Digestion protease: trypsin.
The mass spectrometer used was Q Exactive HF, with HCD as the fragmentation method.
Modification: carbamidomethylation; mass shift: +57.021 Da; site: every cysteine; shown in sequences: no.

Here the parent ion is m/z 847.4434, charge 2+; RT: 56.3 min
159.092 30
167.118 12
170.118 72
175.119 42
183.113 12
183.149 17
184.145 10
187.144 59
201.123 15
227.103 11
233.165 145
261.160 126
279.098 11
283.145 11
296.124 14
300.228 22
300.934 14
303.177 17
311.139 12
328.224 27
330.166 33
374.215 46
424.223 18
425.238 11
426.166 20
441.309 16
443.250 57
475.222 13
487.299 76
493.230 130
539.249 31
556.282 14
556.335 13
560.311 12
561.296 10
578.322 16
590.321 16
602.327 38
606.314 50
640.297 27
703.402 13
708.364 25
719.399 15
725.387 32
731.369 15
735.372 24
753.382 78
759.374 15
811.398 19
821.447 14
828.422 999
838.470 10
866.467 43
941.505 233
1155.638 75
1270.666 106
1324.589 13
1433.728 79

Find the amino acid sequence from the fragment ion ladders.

Taking the precursor at m/z 847.4434 with its charge of 2+, we get a neutral mass of 1692.872 Da.

y ladder, starting at 19.018 for water plus a proton, read from the C-terminus:
y1 175.119: +156.101 = R
y2 303.177: +128.058 = Q
y3 374.215: +71.038 = A
y4 487.299: +113.084 = L/I
y5 602.327: +115.028 = D
y6 731.369: +129.042 = E
y7 828.422: +97.053 = P
y8 941.505: +113.083 = L/I
y? 1155.638: +214.133 = tentatively L/I + T, order unknown
y? 1270.666: +115.028 = D
y? 1433.728: +163.062 = Y
Step from the last y ion to MH+: 260.15 = tentatively F + L/I, order unknown

b ions: N-terminus first, starting mass one proton (1.007):
b2 261.160: +260.153 = tentatively F + L/I, order unknown
b3 424.223: +163.063 = Y
b4 539.249: +115.026 = D
b? 753.382: +214.133 = tentatively L/I + T, order unknown
b? 866.467: +113.085 = L/I

Combined: [260.153]YD[214.133]LPEDLAQR. These steps give only the mass of each gap. Each L may be isoleucine.

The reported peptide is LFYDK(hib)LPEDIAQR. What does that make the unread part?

The gap of 260.153 is LF, calculated 260.152.
The gap of 214.133 is K(hib), calculated 214.132.
Calculated mass 1692.872 Da; observed 1692.872 Da.

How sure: fairly confident
Matched peaks: y7 at 828.422 | y8 at 941.505 | a2 at 233.165 | internal YDK(hib) at 493.230 | b2 at 261.160 | y10 at 1270.666 | y11 at 1433.728 | b5 at 753.382 | y4 at 487.299 | y9 at 1155.638 | internal DK(hib)L at 443.250 | internal YDK(hib)L at 606.314 | y3 at 374.215 | b6 at 866.467 | y1 at 175.119 | y5 at 602.327 | internal DK(hib) at 330.166 | a5 at 725.387 | b4 at 539.249 | internal FYDK(hib) at 640.297 | internal K(hib)L at 328.224 | y11-18^2+ at 708.364 | b5-18 at 735.372 | internal K(hib)L-28 at 300.228 | internal FYD at 426.166 | y7-17 at 811.398 | b3 at 424.223 | y2 at 303.177 | y9^2+ at 578.322 | y6 at 731.369 | internal FY at 311.139 | internal PE at 227.103 | internal FY-28 at 283.145 | internal YD at 279.098 | a6 at 838.470